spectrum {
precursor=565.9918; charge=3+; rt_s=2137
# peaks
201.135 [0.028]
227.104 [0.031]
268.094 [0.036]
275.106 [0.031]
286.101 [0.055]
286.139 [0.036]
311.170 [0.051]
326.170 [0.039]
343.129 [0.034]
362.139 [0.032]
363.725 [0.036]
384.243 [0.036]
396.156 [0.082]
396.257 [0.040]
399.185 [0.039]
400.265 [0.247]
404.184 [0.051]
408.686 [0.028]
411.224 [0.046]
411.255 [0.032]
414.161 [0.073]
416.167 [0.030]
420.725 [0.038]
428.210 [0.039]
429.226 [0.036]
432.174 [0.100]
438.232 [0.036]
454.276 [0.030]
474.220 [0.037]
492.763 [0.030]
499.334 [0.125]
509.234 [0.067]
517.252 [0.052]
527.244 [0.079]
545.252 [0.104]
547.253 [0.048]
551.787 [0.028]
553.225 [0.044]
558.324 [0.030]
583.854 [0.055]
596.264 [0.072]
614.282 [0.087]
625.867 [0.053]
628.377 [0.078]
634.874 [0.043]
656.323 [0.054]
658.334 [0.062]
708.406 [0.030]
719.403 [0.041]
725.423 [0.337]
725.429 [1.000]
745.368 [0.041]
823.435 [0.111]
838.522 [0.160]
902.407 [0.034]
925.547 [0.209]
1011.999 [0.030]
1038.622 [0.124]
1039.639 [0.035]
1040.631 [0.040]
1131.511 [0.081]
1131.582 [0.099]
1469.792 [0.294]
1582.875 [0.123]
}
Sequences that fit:
1. IIDSTGALSLPEVPKR [99%]
Modifications: none
Chemical formula: C75H130N20O24
Monoisotopic mass: 1694.9567 Da
Precursor neutral mass: 1694.954 Da
Order not shown by the fragments: D3-T5, G6-A7, P14-R16
Fragment matches: y3 = 400.265, y4 = 499.334, y5 = 628.377, y6 = 725.429, y7 = 838.522, y8 = 925.547, y9 = 1038.622, y11(2+) = 583.854, y14 = 1469.792, y15 = 1582.875, b7 = 658.334, y6-NH3 = 708.406, y8-H2O(2+) = 454.276, b4-H2O = 411.224, internal PE = 227.104, internal PEV = 326.170

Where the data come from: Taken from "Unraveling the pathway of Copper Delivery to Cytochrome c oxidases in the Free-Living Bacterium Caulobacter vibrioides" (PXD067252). The specimen is from Caulobacter vibrioides NA1000. Sample conditions: strain: NA1000; material: whole cells. The protease here was trypsin. Spectrometer: timsTOF Pro.